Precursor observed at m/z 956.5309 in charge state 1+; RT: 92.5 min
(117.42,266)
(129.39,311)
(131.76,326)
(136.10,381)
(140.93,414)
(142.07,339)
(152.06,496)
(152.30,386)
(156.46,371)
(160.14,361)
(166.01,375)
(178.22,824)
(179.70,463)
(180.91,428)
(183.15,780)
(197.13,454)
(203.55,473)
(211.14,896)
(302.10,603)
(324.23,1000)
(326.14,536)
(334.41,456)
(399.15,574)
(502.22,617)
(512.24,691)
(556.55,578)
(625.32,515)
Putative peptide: DADPILISL
ID confidence: good
Mods: none; Formula: C43H73N9O15; Error: +1.1 ppm; Residues the ladder does not order: D1-D3, I7-L9
Fragment matches: 302.10 -> b3 | 399.15 -> b4 | 512.24 -> b5 | 625.32 -> b6

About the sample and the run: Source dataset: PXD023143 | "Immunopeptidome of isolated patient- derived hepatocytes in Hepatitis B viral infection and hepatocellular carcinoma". Species: Homo sapiens. The study maps HLA class I peptides presented by primary hepatocytes isolated from liver tissue of patients with HBV infection and/or hepatocellular carcinoma, to find HBV-derived and tumour-associated antigen peptides for immunotherapy. Hepatocytes from tumour-free and tumour tissues were isolated without perfusion, HLA-I complexes were immunoprecipitated, and the eluted peptides were identified by LC-MS/MS. Conditions of this sample: extract: HLA-I bound peptides (immunoprecipitation). No enzymatic digestion preceded the measurement of these peptides. Tandem mass spectra were obtained on Orbitrap Fusion Lumos by means of HCD fragmentation.